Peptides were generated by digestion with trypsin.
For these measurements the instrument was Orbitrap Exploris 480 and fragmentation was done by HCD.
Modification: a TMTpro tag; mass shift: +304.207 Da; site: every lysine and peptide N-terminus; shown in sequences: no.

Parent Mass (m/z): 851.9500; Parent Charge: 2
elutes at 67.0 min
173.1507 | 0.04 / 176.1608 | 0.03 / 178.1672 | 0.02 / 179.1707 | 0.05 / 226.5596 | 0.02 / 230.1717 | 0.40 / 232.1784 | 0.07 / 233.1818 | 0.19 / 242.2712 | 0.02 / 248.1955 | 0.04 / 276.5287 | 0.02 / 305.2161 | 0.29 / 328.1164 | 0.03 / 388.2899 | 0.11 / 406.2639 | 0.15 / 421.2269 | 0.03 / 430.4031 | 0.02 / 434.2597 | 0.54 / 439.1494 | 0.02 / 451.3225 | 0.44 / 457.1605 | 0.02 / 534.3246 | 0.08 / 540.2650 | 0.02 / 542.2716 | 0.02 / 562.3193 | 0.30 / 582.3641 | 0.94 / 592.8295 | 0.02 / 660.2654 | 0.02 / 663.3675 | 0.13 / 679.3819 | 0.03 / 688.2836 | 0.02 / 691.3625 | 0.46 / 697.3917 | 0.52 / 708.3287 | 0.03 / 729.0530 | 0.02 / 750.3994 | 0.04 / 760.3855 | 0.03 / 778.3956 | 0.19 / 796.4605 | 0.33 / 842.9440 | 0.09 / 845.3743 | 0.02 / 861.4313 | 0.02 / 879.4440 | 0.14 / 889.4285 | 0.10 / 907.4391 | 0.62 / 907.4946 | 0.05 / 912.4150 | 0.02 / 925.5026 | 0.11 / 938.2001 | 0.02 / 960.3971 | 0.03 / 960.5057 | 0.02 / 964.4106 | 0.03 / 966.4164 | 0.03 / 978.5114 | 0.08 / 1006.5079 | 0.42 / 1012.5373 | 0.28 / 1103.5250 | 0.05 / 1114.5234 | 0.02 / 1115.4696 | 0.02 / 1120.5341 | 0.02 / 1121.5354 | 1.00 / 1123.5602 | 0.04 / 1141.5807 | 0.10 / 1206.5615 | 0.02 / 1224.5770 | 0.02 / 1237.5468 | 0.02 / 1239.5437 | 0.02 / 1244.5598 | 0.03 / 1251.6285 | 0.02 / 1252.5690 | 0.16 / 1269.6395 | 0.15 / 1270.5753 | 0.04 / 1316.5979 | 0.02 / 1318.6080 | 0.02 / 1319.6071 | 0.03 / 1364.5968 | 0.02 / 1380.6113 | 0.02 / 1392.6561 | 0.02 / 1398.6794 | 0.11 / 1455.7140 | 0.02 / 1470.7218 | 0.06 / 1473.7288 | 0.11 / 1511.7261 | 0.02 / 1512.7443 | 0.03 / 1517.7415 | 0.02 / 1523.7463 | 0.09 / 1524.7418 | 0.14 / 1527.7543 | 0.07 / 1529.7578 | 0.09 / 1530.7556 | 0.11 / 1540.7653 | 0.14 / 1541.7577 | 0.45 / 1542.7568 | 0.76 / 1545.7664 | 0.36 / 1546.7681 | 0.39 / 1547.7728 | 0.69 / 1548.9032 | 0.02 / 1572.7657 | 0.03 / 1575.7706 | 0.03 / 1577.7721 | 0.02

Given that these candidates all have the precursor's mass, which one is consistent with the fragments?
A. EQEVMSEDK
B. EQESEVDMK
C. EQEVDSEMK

B, which is EQESEVDMK. In terms of matched b and y ions, the counts are 8 for A, 16 for B and 10 for C.

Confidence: almost certain
Identified fragments: 451.3225 -> y1, 582.3641 -> y2, 697.3917 -> y3, 796.4605 -> y4, 925.5026 -> y5, 1012.5373 -> y6, 1141.5807 -> y7, 1269.6395 -> y8, 434.2597 -> b1, 562.3193 -> b2, 691.3625 -> b3, 778.3956 -> b4, 907.4391 -> b5, 1006.5079 -> b6, 1121.5354 -> b7, 1252.5690 -> b8, 679.3819 -> y3-H2O, 907.4946 -> y5-H2O, 1123.5602 -> y7-H2O, 1251.6285 -> y8-H2O, 760.3855 -> b4-H2O, 889.4285 -> b5-H2O, 1103.5250 -> b7-H2O, 406.2639 -> a1, 534.3246 -> a2, 663.3675 -> a3, 750.3994 -> a4, 879.4440 -> a5, 978.5114 -> a6, 1224.5770 -> a8, 842.9440 -> parent-H2O 2+, 305.2161 -> intact tag